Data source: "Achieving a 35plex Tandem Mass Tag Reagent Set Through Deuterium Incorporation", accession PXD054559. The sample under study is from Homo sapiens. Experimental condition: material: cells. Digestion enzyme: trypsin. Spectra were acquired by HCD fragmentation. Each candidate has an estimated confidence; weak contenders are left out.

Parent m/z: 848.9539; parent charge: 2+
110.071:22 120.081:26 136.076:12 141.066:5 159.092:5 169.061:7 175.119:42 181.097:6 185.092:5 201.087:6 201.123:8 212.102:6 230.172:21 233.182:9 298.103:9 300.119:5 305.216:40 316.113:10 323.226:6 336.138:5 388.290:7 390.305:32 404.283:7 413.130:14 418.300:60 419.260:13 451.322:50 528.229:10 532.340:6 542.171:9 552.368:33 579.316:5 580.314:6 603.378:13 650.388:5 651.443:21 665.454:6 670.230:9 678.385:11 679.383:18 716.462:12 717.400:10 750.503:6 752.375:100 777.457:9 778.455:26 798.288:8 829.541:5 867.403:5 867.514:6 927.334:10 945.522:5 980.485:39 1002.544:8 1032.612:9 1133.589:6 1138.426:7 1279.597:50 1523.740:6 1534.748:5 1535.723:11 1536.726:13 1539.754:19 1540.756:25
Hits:
1. [TMTpro]-LPSDLDGMFIER (99%)
Mods: a TMTpro tag on the N-terminus | Theoretical neutral mass: 1695.8826 Da | Precursor mass error: +6.2 ppm | Matched intensity: 44% | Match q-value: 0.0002 | Observed mass: 1695.893 Da | Residues whose order the peaks leave open: P2-D4, F9-E11
Peak assignments:
110.071 22 ?
120.081 26 Imm-F
136.076 12 ?
141.066 5 ?
159.092 5 ?
169.061 7 ?
175.119 42 y1
181.097 6 ?
185.092 5 ?
201.087 6 ?
201.123 8 ?
212.102 6 ?
230.172 21 ?
233.182 9 ?
298.103 9 ?
300.119 5 int(PSD)
305.216 40 tag ion
316.113 10 ?
323.226 6 ?
336.138 5 int(GMF)
388.290 7 ?
390.305 32 a1
404.283 7 ?
413.130 14 ?
418.300 60 b1
419.260 13 ?
451.322 50 ?
528.229 10 int(PSDLD)
532.340 6 ?
542.171 9 ?
552.368 33 ?
579.316 5 ?
580.314 6 ?
603.378 13 ?
650.388 5 ?
651.443 21 ?
665.454 6 ?
670.230 9 ?
678.385 11 ?
679.383 18 ?
716.462 12 ?
717.400 10 ?
750.503 6 ?
752.375 100 y6
777.457 9 ?
778.455 26 ?
798.288 8 ?
829.541 5 ?
867.403 5 y7
867.514 6 ?
927.334 10 ?
945.522 5 b6
980.485 39 y8
1002.544 8 b7
1032.612 9 ?
1133.589 6 b8
1138.426 7 ?
1279.597 50 y11
1523.740 6 ?
1534.748 5 ?
1535.723 11 ?
1536.726 13 ?
1539.754 19 ?
1540.756 25 ?